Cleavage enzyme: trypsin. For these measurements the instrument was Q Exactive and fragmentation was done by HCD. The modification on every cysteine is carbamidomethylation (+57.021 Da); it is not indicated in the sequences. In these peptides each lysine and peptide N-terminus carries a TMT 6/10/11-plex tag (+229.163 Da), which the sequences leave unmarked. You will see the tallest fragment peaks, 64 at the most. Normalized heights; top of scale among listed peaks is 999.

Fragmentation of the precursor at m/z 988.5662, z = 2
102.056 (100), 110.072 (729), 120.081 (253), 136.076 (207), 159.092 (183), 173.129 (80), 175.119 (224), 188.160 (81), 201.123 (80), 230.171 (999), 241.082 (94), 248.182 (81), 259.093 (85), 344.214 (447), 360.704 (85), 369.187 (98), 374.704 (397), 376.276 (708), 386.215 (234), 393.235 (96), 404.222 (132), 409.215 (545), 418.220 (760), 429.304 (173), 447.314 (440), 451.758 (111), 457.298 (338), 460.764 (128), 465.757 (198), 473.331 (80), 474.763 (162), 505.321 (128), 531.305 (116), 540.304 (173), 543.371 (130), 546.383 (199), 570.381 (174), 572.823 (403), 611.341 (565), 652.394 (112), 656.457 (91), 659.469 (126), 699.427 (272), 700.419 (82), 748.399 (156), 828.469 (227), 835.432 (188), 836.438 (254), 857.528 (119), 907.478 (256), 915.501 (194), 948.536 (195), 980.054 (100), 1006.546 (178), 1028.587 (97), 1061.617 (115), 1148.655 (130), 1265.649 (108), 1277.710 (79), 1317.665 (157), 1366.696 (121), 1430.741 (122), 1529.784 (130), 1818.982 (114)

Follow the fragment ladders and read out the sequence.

A neutral mass of 1975.118 Da follows from the precursor at m/z 988.5662 with charge 2+.

y series, C-terminal residue first, counted from water plus a proton (19.018):
y1 376.276: +357.258 = K(+229.16)
y2 447.314: +71.038 = A
y3 546.383: +99.069 = V
y4 659.469: +113.086 = L/I
y6 948.536: +289.067 = a gap that fits C(+57.02) + E (order open)
y7 1061.617: +113.081 = L/I
y8 1148.655: +87.038 = S
y9 1277.710: +129.055 = E
Interval from the last y ion to the full peptide (MH+): 698.42 = unidentified residues

Reading from the N-terminal end, the b series starts at a proton (1.007):
b1 344.214: +343.207 = N with the terminal +229.16
b2 457.298: +113.084 = L/I
b3 570.381: +113.083 = L/I
b4 699.427: +129.046 = E
b5 828.469: +129.042 = E
b6 915.501: +87.032 = S
b7 1028.587: +113.086 = L/I
b9 1317.665: +289.078 = a gap that fits C(+57.02) + E (order open)
b10 1430.741: +113.076 = L/I
From: last b ion; to: whole peptide (MH+ - H2O); difference: 527.37 = unidentified residues

What the steps support is NLLEESL[289.078]LVAK; they leave the rest open. Read L as L or I.

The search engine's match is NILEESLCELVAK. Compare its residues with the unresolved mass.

The gap of 289.078 is C(cam)E, calculated 289.073.
The peptide's calculated mass is 1975.107 Da.

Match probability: 99%
Fragment ions:
102.056	imm. E
230.171	intact tag
344.214	b1
376.276	y1
429.304	a2
447.314	y2
457.298	b2
546.383	y3
570.381	b3
659.469	y4
699.427	b4
828.469	b5
915.501	b6
948.536	y6
980.054	parent-NH3^2
1028.587	b7
1061.617	y7
1148.655	y8
1277.710	y9
1317.665	b9
1430.741	b10